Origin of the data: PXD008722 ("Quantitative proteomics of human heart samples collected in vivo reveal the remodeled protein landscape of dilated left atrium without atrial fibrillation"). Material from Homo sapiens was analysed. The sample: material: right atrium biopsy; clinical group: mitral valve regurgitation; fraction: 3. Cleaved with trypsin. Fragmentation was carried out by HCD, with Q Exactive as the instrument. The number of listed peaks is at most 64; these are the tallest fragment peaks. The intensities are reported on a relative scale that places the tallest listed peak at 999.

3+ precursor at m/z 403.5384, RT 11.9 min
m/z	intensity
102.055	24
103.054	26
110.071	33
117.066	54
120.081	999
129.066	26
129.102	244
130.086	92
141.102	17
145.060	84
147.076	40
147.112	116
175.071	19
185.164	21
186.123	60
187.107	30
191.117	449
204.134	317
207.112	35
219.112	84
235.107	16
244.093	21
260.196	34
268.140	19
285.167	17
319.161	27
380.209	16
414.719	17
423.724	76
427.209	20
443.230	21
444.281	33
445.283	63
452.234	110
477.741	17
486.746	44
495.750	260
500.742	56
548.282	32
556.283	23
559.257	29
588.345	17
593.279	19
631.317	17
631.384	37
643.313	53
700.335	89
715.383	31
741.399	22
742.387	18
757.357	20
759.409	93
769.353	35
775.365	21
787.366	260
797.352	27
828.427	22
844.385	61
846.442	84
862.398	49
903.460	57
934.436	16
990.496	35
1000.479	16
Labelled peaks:
117.066  int(SG-CO)
120.081  imm(F)
129.102  y1-H2O
130.086  y1-NH3
145.060  int(SG)
147.112  y1
186.123  y2-H2O
187.107  y2-NH3
191.117  a2
204.134  y2
207.112  int(FS-CO)
219.112  b2
235.107  int(FS)
319.161  y3
380.209  y7^2
414.719  y8-H2O^2
423.724  y8^2
443.230  y9-H2O^2
452.234  y9^2
486.746  y10-H2O^2
495.750  y10^2
588.345  y5
741.399  y7-H2O
742.387  y7-NH3
759.409  y7
828.427  y8-H2O
846.442  y8
903.460  y9
990.496  y10
Best hit: AFSGSGNRLDGK [99%]
Elemental formula: C50H81N17O18; Precursor mass error: -1.0 ppm; Bonds covered: 8 of 11; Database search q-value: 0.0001; Protein's organism: Homo sapiens; Order taken from the database: A1-F2, G6-N7, R8-L9